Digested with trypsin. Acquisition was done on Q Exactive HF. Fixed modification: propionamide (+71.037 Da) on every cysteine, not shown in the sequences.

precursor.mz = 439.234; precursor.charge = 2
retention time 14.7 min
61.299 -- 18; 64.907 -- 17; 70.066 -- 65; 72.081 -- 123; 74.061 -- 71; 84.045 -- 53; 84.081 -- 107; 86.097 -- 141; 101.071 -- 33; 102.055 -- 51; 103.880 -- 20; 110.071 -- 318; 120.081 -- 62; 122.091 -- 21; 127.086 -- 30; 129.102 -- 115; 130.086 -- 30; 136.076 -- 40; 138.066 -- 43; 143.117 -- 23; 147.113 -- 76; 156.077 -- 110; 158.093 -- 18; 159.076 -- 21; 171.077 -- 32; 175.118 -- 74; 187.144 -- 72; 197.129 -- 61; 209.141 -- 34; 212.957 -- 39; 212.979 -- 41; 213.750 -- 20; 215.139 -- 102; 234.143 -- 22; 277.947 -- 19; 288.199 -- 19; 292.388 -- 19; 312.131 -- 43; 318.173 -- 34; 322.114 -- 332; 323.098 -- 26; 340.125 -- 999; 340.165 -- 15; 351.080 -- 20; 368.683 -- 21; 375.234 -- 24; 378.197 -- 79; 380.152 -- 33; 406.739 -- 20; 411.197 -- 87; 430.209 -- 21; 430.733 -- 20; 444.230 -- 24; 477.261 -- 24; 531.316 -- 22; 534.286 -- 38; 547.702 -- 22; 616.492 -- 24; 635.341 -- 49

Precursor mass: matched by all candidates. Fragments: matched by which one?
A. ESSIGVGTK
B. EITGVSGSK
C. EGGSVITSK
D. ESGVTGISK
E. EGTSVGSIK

EITGVSGSK, candidate B. Series b and y, matched ions: 1 for A, 7 for B, 2 for C, 2 for D and 1 for E.

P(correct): 99%
Marked peaks:
86.10 imm(L/I)
72.08 imm(V)
129.10 y1-H2O+
84.08 imm(K-NH3)
215.14 a2+
378.20 y4+
147.11 y1+
74.06 imm(T)
84.05 imm(E-H2O)
102.06 a1+
635.34 y7+
534.29 y6+
318.17 y7++
130.09 y1-NH3+
477.26 y5+
234.14 y2+